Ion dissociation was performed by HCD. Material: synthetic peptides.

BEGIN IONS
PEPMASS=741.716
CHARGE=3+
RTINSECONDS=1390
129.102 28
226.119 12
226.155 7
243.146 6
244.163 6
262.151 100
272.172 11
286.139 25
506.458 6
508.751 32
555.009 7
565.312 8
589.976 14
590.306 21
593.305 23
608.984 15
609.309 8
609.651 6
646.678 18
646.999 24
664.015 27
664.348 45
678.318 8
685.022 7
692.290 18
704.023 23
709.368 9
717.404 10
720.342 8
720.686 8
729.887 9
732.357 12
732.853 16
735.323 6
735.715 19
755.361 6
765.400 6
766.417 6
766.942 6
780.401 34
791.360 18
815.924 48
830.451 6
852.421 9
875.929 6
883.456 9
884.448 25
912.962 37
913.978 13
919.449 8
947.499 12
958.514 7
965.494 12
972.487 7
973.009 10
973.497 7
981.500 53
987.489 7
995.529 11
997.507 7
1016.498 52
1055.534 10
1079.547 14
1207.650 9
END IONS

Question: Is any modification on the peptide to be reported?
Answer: No modifications to list.

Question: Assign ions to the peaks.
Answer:
y2: 262.151
y6: 692.290
y7: 791.360
y8: 919.449
y9: 1016.498
y9++: 508.751
y13++: 729.887
y14++: 780.401
y15++: 815.924
y16++: 884.448
y17++: 912.962
y18+++: 646.678
y20++: 1055.534
y20+++: 704.023
b3: 286.139
b6: 593.305
b7: 664.348
b8: 765.400
b9: 852.421
b10: 965.494
b11: 1079.547
b12: 1207.650
b19++: 981.500
y16-NH3++: 875.929
b10-H2O: 947.499
b19-H2O++: 972.487
a6: 565.312
parent-H2O+++: 735.715
internal-KP: 226.155
internal-NK: 243.146

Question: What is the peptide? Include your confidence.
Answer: IGDLGHATSINKPKVEEGDSR
Estimated probability: 0.99
Also possible: none